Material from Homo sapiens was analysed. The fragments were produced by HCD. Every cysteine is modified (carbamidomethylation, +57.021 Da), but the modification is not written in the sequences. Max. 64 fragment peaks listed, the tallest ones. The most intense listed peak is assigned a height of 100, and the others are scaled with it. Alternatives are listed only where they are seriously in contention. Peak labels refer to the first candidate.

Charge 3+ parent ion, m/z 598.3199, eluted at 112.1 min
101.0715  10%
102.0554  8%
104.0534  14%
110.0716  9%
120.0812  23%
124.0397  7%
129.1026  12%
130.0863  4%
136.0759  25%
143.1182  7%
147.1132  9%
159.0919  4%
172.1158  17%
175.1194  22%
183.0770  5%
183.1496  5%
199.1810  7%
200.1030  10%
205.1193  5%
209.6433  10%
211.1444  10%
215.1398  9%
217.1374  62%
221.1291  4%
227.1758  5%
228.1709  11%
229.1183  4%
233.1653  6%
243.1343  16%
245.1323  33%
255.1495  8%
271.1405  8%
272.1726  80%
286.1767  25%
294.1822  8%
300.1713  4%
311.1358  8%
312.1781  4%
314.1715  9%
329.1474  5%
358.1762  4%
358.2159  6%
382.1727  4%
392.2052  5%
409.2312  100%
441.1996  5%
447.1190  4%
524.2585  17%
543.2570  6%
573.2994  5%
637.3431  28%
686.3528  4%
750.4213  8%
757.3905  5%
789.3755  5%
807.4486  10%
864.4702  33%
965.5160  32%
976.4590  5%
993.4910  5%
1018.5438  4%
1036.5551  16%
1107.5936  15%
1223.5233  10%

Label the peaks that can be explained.
| m/z | ion |
|---|---|
| 175.1194 | y1 |
| 312.1781 | y2 |
| 409.2312 | y3 |
| 205.1193 | y3(2+) |
| 524.2585 | y4 |
| 637.3431 | y5 |
| 750.4213 | y6 |
| 807.4486 | y7 |
| 864.4702 | y8 |
| 965.5160 | y9 |
| 1036.5551 | y10 |
| 1107.5936 | y11 |
| 245.1323 | b2 |
| 358.2159 | b3 |
| 686.3528 | b6 |
| 757.3905 | b7 |
| 392.2052 | y3-17 |
| 1018.5438 | y10-18 |
| 217.1374 | a2 |
| 199.1810 | int(LL-28) |
| 200.1030 | int(AQ) |
| 215.1398 | int(LE-28) |
| 227.1758 | int(LL) |
| 229.1183 | int(ID) |
| 243.1343 | int(LE) |
| 271.1405 | int(AQA) |
| 311.1358 | int(EAQ-18) |
| 314.1715 | int(LEA) |
| 329.1474 | int(EAQ) |
| 101.0715 | imm(Q) |
| 102.0554 | imm(E) |
| 104.0534 | imm(M) |
| 110.0716 | imm(H) |

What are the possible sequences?
MLLEAQAATGGIIDPHR
Estimated confidence: 0.99